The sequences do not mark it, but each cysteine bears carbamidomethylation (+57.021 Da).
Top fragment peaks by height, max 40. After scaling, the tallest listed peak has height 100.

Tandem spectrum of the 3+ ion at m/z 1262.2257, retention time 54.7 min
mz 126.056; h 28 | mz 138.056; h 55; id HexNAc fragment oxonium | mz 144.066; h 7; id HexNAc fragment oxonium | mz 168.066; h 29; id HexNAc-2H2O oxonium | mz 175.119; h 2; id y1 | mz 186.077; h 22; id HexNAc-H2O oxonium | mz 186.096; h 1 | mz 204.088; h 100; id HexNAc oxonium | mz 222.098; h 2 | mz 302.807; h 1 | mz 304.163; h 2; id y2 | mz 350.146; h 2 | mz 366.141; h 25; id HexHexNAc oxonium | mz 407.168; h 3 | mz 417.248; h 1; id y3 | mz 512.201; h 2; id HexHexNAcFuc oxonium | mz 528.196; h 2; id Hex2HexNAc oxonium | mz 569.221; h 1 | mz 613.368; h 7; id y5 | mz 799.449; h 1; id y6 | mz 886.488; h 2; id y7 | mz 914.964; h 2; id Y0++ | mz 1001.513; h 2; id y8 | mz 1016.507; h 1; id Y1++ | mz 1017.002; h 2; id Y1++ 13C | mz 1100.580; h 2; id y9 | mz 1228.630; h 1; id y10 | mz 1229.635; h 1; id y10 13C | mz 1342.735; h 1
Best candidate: SGGNATLQVDSWPVIER, glycosylated (about 1956 Da of glycan, composition uncertain)
ID confidence: probable, 90%

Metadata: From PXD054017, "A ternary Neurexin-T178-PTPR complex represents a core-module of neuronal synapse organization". The study covers Mus musculus and Rattus norvegicus. Enzyme used for proteolysis: trypsin. Note that fragmentation was by HCD.